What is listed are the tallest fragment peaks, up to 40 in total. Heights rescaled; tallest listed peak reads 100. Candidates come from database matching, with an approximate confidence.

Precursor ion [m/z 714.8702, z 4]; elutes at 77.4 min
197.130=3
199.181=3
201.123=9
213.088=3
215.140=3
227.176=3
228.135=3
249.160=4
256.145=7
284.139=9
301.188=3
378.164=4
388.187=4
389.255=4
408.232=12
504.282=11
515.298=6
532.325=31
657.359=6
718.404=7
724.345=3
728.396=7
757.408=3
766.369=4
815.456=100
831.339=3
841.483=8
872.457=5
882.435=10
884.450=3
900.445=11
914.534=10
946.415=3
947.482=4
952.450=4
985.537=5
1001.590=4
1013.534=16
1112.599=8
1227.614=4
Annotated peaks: y4 (532.325); y5 (718.404); y6 (815.456); y6++ (408.232); b3 (389.255); b4 (504.282); b8 (900.445); b9 (1013.534); b10 (1112.599); y4-NH3 (515.298); b8-H2O (882.435); a8 (872.457); a9 (985.537); internal-VP (197.130); internal-SL (201.123); internal-DP (213.088); internal-QV (228.135); internal-PW-CO (256.145); internal-PW (284.139)
Putative IDs:
  KFIDPDPSLVDNQSSAQVVPWPFIR isolated at M+1 (very weak)
  KFIDPDPSLVDN(deam)QSSAQVVPWPFIR (very weak)
  KFIDPDPSLVDNQSSAQ(deam)VVPWPFIR (very weak)
  KFIDPDPSLVDNQ(deam)SSAQVVPWPFIR (very weak)
Precursor neutral mass: 2855.452 Da (M+1 peak)

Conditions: The sample derives from Maribacter sp. MAR_2009_72. Sample details: strain: MAR_2009_72 (DSM 29384); material: cells; medium: HaHa_100V with 0.3 g/L casamino acids; treatment: galactose; dose: 2 g/L; time: harvest at OD600 0.25. For digestion, trypsin was used. Instrument: Q Exactive HF, HCD.